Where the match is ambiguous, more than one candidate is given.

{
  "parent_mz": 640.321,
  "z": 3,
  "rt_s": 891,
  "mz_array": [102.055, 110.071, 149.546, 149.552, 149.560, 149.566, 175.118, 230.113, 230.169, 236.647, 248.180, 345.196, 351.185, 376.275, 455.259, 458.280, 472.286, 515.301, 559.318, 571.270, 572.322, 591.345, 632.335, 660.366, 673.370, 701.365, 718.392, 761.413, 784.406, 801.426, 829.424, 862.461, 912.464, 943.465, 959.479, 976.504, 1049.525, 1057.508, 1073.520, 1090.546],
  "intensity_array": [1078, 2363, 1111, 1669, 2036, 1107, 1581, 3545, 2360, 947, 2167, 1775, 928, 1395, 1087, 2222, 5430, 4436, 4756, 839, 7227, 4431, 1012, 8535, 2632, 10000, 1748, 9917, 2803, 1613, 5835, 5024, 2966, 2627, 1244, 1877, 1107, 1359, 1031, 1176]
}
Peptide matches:
1. [TMT6plex]-DLGGEQNNTTTSPLSR (confidence 0.90)
Modified residues: a TMT 6/10/11-plex tag on the N-terminus
Calculated mass: 1917.9595 Da
Cleavages seen: 13 of 15
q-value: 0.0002
From protein: Amino-acid acetyltransferase, mitochondrial (CTHT_0032970, G0S5H4)
Species: Chaetomium thermophilum
Precursor neutral mass: 1917.941 Da
Stretches of unproven order: P13-S15
Ion assignments: imm E at 102.06, y1 at 175.12, intact tag at 230.17, y4^2 at 236.65, b1 at 345.20, y4-NH3 at 455.26, b2 at 458.28, y4 at 472.29, b3 at 515.30, y5 at 559.32, b4 at 572.32, y6 at 660.37, a5 at 673.37, b5 at 701.37, y7 at 761.41, a6 at 801.43, b6 at 829.42, y8 at 862.46, b7 at 943.47, y9-NH3 at 959.48, y9 at 976.50, b8 at 1057.51, y10-NH3 at 1073.52, y10 at 1090.55

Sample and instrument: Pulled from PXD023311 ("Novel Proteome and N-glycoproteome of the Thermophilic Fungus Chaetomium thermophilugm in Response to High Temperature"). Source species: Thermochaetoides thermophila. Recorded for this sample: strain: CGMCC 3.17990; material: mycelium; medium: CCM medium; time: 3 days growth; temperature: 30, 50 and 55 °C mixed in one TMT set; fraction: 10. Digestion: trypsin. Setup: Q Exactive Plus, HCD.